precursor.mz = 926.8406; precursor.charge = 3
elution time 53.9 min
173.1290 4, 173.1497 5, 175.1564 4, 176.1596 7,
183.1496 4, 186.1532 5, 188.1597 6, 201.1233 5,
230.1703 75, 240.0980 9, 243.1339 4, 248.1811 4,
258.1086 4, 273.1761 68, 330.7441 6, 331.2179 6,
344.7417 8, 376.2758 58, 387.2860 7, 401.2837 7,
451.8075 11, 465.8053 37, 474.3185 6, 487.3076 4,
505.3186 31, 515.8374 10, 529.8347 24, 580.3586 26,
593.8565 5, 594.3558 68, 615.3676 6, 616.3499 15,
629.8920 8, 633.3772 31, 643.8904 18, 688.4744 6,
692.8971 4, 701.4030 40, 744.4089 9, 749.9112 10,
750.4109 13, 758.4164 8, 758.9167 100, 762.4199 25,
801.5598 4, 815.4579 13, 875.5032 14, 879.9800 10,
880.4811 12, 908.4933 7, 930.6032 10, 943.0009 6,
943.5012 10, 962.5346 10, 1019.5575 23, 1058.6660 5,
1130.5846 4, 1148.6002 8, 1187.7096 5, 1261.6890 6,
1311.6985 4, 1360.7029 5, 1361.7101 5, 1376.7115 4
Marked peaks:
- 376.2758: y1 +K[TMT6plex]
- 505.3186: y2 +E
- 633.3772: y3 +Q
- 762.4199: y4 +E
- 875.5032: y5 +L
- 962.5346: y6 +S
- 1019.5575: y7 +G
- 1148.6002: y8 +E
- 1261.6890: y9 +L
- 1376.7115: y10 +D
- 331.2179: b1 +[TMT6plex]-T
- 688.4744: b2 +K[TMT6plex]
- 344.7417: b2 2+
- 801.5598: b3 +L
- 401.2837: b3 2+
- 930.6032: b4 +E
- 465.8053: b4 2+
- 1058.6660: b5 +Q
- 529.8347: b5 2+
- 1187.7096: b6 +Q[Deamidated]
- 594.3558: b6 2+
- 643.8904: b7 2+ +V
- 701.4030: b8 2+ +D
- 758.9167: b9 2+ +D
- 815.4579: b10 2+ +L
- 879.9800: b11 2+ +E
- 908.4933: b12 2+ +G
- 487.3076: y2-H2O
- 615.3676: y3-H2O
- 616.3499: y3-NH3
- 744.4089: y4-H2O
- 1130.5846: y8-H2O
- 692.8971: b8-NH3 2+
- 749.9112: b9-H2O 2+
- 750.4109: b9-NH3 2+
- 943.0009: b13-H2O 2+
- 943.5012: b13-NH3 2+
- 173.1290: internal SL-CO
- 201.1233: internal SL
- 240.0980: internal EQ-H2O
- 243.1339: internal LE
- 258.1086: internal EQ
- 230.1703: tag ion
- 880.4811: b11 2+ isotope
Best match: [TMT6plex]-TK[TMT6plex]LEQQ[Deamidated]VDDLEGSLEQEK[TMT6plex] isolated at M+1 [good, 90%]
Modifications: a TMT 6/10/11-plex tag on the N-terminus, a TMT 6/10/11-plex tag on K2, deamidation on Q6 and a TMT 6/10/11-plex tag on K18; Chemical formula: C111[13C]12H204N25[15N]3O43; Calculated monoisotopic mass: 2776.4951 Da; Matched intensity: 79%; Bond coverage: 17 of 17; Precursor neutral mass: 2777.500 Da (M+1 peak); Stretches of unproven order: none

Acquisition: The sample was sourced from Mus musculus. The sample: strain: C57BL/6 background; material: tibialis anterior muscle; health: mixed: healthy and Duchenne muscular dystrophy models; multiplexed genotypes: wild type, mdx, mdx52 (3 mice each); fraction: IEF fraction 24. The protease here was trypsin. MS2 spectra: HCD, acquired on Q Exactive.